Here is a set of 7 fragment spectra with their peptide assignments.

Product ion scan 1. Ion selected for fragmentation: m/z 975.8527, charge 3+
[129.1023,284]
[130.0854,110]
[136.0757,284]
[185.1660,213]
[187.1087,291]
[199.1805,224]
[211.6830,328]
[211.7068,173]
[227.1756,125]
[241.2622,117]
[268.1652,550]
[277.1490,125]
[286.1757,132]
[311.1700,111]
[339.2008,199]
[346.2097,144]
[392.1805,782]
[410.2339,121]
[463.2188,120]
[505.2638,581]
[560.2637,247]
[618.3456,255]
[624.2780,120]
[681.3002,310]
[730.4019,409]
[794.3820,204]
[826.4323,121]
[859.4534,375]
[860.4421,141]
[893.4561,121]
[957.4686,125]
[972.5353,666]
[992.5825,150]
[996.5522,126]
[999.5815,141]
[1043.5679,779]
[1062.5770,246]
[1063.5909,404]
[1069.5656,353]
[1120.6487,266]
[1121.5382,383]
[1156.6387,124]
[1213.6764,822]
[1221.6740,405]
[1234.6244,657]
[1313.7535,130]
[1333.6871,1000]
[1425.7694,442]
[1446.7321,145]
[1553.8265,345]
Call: SKNETPDALLIASGSEVGLAIEAQAELAK (prob. 0.90)
Error: +0.7 ppm
Backbone bonds with an ion: 8 of 28
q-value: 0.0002
From protein: Transketolase (tkt, P45694)
Precursor neutral mass: 2924.536 Da
Order not fixed by the main ion series: S1-T5, P6-L10, I11-V17, A23-K29
Fragment annotation: 129.1023 = y1-H2O | 130.0854 = y1-NH3 | 560.2637 = b5 | 618.3456 = b12-H2O++ | 730.4019 = y7 | 859.4534 = y8 | 972.5353 = y9 | 1043.5679 = y10 | 1069.5656 = b10 | 1156.6387 = y11 | 1213.6764 = y12

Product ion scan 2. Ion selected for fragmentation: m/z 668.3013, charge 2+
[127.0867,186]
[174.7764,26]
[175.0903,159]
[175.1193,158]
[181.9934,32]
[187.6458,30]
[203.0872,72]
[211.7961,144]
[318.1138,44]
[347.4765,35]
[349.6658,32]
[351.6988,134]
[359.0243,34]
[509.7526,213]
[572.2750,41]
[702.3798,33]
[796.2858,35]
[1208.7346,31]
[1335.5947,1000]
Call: AMDSNDLERER (prob. 0.90)
Error: -0.3 ppm
Backbone bonds with an ion: 4 of 10
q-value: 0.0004
From protein: Large ribosomal subunit assembly factor BipA (bipA, O07631)
Precursor neutral mass: 1334.588 Da
Order not fixed by the main ion series: A1-M2, S4-D6, L7-E10
Fragment annotation: 175.0903 = a2 | 175.1193 = y1 | 203.0872 = b2 | 318.1138 = b3 | 351.6988 = y5++ | 509.7526 = y8++ | 572.2750 = y4-NH3 | 702.3798 = y5 | 1335.5947 = prec

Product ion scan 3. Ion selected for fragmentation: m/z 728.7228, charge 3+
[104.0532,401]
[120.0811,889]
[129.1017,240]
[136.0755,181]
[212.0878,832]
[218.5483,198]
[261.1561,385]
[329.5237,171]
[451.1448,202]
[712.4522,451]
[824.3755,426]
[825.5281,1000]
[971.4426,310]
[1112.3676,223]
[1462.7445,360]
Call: IRPVFVLLSGMFGDYDINK (prob. 0.90)
Error: +0.8 ppm
Backbone bonds with an ion: 5 of 18
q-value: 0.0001
From protein: Heptaprenyl diphosphate synthase component 2 (hepT, P31114)
Precursor neutral mass: 2183.147 Da
Order not fixed by the main ion series: I1-V6, L8-M11, G13-I17, N18-K19
Fragment annotation: 104.0532 = imm. M | 120.0811 = imm. F | 129.1017 = y1-H2O | 136.0755 = imm. Y | 261.1561 = y2 | 451.1448 = int. GDYD | 712.4522 = b6 | 824.3755 = y7 | 825.5281 = b7 | 971.4426 = y8

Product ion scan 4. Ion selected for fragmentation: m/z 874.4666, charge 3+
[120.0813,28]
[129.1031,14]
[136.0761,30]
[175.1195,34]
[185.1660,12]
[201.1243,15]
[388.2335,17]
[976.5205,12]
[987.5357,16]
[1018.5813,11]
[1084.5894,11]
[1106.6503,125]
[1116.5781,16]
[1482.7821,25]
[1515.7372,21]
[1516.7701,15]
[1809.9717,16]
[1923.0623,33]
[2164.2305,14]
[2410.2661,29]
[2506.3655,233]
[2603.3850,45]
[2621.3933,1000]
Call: DARDIVFGIEQGVDFIAPSFIRR (prob. 0.90)
Error: +0.7 ppm
Backbone bonds with an ion: 8 of 22
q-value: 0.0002
From protein: Pyruvate kinase (pyk, P80885)
Precursor neutral mass: 2620.378 Da
Order not fixed by the main ion series: A2-D4, I5-V6, F7-I9, Q11-D14, F15-A17, P18-R22
Fragment annotation: 120.0813 = imm. F | 175.1195 = y1 | 388.2335 = y6++ | 976.5205 = y17++ | 987.5357 = b9 | 1106.6503 = y9 | 1116.5781 = b10 | 1515.7372 = b14 | 2164.2305 = y19 | 2506.3655 = y22 | 2621.3933 = prec

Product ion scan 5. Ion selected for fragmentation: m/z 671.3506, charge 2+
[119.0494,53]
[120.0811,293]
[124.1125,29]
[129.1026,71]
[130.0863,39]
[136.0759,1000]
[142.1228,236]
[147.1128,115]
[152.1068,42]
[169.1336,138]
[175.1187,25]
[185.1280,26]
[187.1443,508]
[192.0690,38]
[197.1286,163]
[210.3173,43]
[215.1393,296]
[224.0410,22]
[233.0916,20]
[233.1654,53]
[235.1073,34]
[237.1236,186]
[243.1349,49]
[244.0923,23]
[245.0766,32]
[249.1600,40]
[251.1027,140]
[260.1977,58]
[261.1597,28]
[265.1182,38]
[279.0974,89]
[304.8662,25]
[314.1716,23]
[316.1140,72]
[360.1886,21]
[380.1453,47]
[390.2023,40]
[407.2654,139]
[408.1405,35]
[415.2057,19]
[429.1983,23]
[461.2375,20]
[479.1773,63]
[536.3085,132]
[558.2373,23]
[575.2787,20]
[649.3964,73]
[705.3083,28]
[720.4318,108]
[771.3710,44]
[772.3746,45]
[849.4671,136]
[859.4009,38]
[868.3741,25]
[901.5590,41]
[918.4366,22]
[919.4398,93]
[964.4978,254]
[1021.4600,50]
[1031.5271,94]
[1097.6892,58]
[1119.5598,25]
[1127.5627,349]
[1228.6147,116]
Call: ITYDEAIEFLK (prob. 0.99)
Error: +0.2 ppm
Backbone bonds with an ion: 10 of 10
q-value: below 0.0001
From protein: Asparagine--tRNA ligase (asnS, P39772)
Precursor neutral mass: 1340.687 Da
Order not fixed by the main ion series: none
Fragment annotation: 120.0811 = imm. F | 129.1026 = y1-H2O | 130.0863 = y1-NH3 | 136.0759 = imm. Y | 147.1128 = y1 | 185.1280 = int. AI | 187.1443 = a2 | 197.1286 = b2-H2O | 215.1393 = b2 | 233.1654 = int. FL-CO | 237.1236 = int. TY-CO | 243.1349 = int. IE | 245.0766 = int. DE | 251.1027 = int. YD-CO | 260.1977 = y2 | 261.1597 = int. FL | 265.1182 = int. TY | 279.0974 = int. YD | 314.1716 = int. EAI | 316.1140 = int. DEA | 360.1886 = b3-H2O | 380.1453 = int. TYD | 390.2023 = int. IEF | 407.2654 = y3 | 408.1405 = int. YDE | 429.1983 = int. DEAI | 461.2375 = int. AIEF | 479.1773 = int. YDEA | 536.3085 = y4 | 649.3964 = y5 | 720.4318 = y6 | 849.4671 = y7 | 964.4978 = y8 | 1127.5627 = y9 | 1228.6147 = y10

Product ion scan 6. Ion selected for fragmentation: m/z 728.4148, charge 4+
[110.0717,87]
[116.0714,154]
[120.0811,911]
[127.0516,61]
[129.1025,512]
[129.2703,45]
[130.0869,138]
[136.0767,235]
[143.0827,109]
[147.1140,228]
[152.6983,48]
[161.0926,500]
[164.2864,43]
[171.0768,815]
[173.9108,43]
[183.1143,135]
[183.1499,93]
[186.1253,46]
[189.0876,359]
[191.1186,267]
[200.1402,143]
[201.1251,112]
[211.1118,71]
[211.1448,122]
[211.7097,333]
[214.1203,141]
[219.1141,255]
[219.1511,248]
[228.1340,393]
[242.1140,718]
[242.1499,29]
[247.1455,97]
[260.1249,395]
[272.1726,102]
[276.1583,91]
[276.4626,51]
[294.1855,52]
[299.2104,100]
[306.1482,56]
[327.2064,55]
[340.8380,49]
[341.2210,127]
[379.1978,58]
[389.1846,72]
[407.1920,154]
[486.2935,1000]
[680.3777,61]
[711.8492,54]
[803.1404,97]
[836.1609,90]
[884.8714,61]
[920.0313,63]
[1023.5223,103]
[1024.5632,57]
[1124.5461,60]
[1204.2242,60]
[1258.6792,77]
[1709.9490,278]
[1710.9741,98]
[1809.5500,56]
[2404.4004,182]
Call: TSAFVGGLLNIKPLLQMEDGKLVPLEK (prob. 0.90)
Error: +0.0 ppm
Backbone bonds with an ion: 8 of 26
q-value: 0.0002
From protein: DegV domain-containing protein YitS (yitS, P70945)
Precursor neutral mass: 2909.630 Da
Order not fixed by the main ion series: T1-S2, V5-K12, P13-Q16, M17-V23, P24-L25
Fragment annotation: 120.0811 = imm. F | 129.1025 = y1-H2O | 130.0869 = y1-NH3 | 147.1140 = y1 | 161.0926 = a2 | 171.0768 = b2-H2O | 183.1499 = int. PL-CO | 186.1253 = int. GK | 189.0876 = b2 | 191.1186 = int. AF-CO | 200.1402 = int. LN-CO | 211.1448 = int. PL | 214.1203 = int. VGG | 219.1141 = int. AF | 219.1511 = int. FV-CO | 228.1340 = int. LN | 242.1140 = b3-H2O | 242.1499 = int. LQ | 247.1455 = int. FV | 260.1249 = b3 | 276.1583 = y2 | 299.2104 = int. GKL | 306.1482 = int. SAF | 327.2064 = int. VGGL | 341.2210 = int. LLN | 379.1978 = a4 | 389.1846 = b4-H2O | 407.1920 = b4 | 486.2935 = y4 | 1024.5632 = y18-NH3++ | 1258.6792 = y11 | 1709.9490 = y15

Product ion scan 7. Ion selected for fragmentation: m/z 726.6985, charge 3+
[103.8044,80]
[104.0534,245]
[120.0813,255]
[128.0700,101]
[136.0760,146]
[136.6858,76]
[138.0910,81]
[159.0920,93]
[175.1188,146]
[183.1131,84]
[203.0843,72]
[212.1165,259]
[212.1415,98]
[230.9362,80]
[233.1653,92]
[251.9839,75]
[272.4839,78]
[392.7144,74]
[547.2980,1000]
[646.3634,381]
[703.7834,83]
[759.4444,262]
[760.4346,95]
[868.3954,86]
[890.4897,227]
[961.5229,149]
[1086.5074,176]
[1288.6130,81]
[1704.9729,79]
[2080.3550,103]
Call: ERQEQSLSGAMAMLVPFGAR (prob. 0.90)
Error: +0.7 ppm
Backbone bonds with an ion: 7 of 19
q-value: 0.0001
From protein: Toxin YqcG (yqcG, P45942)
Precursor neutral mass: 2177.074 Da
Order not fixed by the main ion series: E1-A10, P16-A19
Fragment annotation: 104.0534 = imm. M | 120.0813 = imm. F | 175.1188 = y1 | 203.0843 = int. AM | 547.2980 = y5 | 646.3634 = y6 | 759.4444 = y7 | 890.4897 = y8 | 961.5229 = y9 | 1086.5074 = b10 | 1288.6130 = b12

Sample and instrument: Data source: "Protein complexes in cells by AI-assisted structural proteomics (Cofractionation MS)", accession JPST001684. Taxonomy: Bacillus subtilis subsp. subtilis str. 168. The enzyme used for digestion was trypsin. Instrument | Q Exactive.